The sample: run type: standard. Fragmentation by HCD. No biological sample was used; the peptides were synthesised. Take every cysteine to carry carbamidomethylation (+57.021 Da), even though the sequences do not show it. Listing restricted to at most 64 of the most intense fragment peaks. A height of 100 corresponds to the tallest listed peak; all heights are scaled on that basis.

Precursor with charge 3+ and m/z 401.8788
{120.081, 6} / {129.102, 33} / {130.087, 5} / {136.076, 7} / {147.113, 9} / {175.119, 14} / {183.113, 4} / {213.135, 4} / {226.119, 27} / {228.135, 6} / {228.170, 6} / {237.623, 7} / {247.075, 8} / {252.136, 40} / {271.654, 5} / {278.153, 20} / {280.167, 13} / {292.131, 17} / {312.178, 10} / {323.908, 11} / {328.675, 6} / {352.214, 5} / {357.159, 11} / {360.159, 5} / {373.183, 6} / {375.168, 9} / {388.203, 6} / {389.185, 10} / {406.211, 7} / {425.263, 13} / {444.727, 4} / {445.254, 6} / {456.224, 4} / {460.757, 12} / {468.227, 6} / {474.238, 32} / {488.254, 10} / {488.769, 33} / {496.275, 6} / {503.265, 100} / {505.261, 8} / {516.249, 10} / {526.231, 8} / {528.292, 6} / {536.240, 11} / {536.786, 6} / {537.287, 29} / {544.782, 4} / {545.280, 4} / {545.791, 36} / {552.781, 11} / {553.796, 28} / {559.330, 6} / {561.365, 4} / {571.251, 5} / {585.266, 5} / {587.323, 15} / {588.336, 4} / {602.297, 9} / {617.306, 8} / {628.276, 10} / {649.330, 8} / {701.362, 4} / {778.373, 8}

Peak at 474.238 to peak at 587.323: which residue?
They sit 113.085 apart, and that matches leucine or isoleucine (L/I) (residue mass 113.084).

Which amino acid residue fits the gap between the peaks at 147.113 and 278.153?
The gap is 131.040, which matches methionine (M), residue mass 131.040.

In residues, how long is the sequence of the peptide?
The peptide has 10 residues.

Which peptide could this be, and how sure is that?
#1 VKMDLNPQMK [firm, 99%]

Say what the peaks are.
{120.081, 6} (?) / {129.102, 33} (y1-H2O) / {130.087, 5} (y1-NH3) / {136.076, 7} (?) / {147.113, 9} (y1) / {175.119, 14} (?) / {183.113, 4} (?) / {213.135, 4} (?) / {226.119, 27} (?) / {228.135, 6} (?) / {228.170, 6} (b2) / {237.623, 7} (b4^2) / {247.075, 8} (?) / {252.136, 40} (y4^2) / {271.654, 5} (?) / {278.153, 20} (y2) / {280.167, 13} (?) / {292.131, 17} (?) / {312.178, 10} (?) / {323.908, 11} (?) / {328.675, 6} (?) / {352.214, 5} (?) / {357.159, 11} (int. PQM) / {360.159, 5} (int. MDL) / {373.183, 6} (?) / {375.168, 9} (int. KMD) / {388.203, 6} (y3-H2O) / {389.185, 10} (y3-NH3) / {406.211, 7} (y3) / {425.263, 13} (?) / {444.727, 4} (?) / {445.254, 6} (?) / {456.224, 4} (b4-H2O) / {460.757, 12} (?) / {468.227, 6} (?) / {474.238, 32} (b4) / {488.254, 10} (int. KMDL) / {488.769, 33} (?) / {496.275, 6} (?) / {503.265, 100} (y4) / {505.261, 8} (?) / {516.249, 10} (?) / {526.231, 8} (?) / {528.292, 6} (?) / {536.240, 11} (?) / {536.786, 6} (?) / {537.287, 29} (?) / {544.782, 4} (?) / {545.280, 4} (?) / {545.791, 36} (?) / {552.781, 11} (y9^2) / {553.796, 28} (?) / {559.330, 6} (a5) / {561.365, 4} (?) / {571.251, 5} (?) / {585.266, 5} (?) / {587.323, 15} (b5) / {588.336, 4} (?) / {602.297, 9} (?) / {617.306, 8} (y5) / {628.276, 10} (?) / {649.330, 8} (?) / {701.362, 4} (b6) / {778.373, 8} (?)